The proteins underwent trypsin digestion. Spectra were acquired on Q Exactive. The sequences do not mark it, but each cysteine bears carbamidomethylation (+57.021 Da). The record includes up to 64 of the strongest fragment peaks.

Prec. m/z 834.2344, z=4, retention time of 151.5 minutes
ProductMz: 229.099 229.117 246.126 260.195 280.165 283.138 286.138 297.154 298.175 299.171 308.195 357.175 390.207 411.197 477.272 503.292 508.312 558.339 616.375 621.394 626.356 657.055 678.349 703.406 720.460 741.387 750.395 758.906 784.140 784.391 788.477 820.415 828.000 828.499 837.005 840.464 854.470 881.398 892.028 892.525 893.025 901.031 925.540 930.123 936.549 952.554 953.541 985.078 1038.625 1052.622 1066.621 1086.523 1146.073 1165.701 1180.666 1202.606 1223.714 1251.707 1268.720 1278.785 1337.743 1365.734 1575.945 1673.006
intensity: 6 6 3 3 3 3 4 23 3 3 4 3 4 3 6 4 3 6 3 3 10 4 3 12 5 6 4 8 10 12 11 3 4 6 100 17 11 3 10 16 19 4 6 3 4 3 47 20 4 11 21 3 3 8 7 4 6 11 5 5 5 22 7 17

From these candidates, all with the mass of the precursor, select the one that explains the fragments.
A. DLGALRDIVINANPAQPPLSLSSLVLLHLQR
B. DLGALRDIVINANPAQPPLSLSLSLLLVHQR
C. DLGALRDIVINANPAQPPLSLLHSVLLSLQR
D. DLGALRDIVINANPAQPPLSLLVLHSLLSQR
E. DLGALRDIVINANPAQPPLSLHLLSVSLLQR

D fits best. How many b and y ions match? 23 for A, 23 for B, 26 for C, 29 for D and 24 for E.

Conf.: confident
Assignments:
- b(2), 229.117
- internal PLS-H2O, 280.165
- internal ANP, 283.138
- b(3), 286.138
- internal PAQ, 297.154
- internal PLS, 298.175
- internal INA, 299.171
- internal PPL, 308.195
- b(4), 357.175
- y(3), 390.207
- internal NPAQ, 411.197
- b(9)^2+, 477.272
- y(4), 503.292
- internal PPLSL, 508.312
- y(15)^3+, 558.339
- y(5), 616.375
- internal PPLSLL, 621.394
- b(6), 626.356
- y(18)^3+, 657.055
- y(6), 703.406
- b(7), 741.387
- b(15)-NH3^2+, 758.906
- y(14)^2+, 788.477
- y(15)-H2O^2+, 828.000
- y(15)-NH3^2+, 828.499
- y(15)^2+, 837.005
- y(7), 840.464
- b(8), 854.470
- y(16)-H2O^2+, 892.028
- y(16)-NH3^2+, 892.525
- y(16)-NH3^2+ isotope, 893.025
- y(16)^2+, 901.031
- a(9), 925.540
- y(17)^2+, 936.549
- b(9), 953.541
- y(18)^2+, 985.078
- a(10), 1038.625
- y(9), 1052.622
- b(10), 1066.621
- y(10), 1165.701
- b(11), 1180.666
- b(12), 1251.707
- y(11), 1278.785
- a(13), 1337.743
- b(13), 1365.734
- y(14), 1575.945
- y(15), 1673.006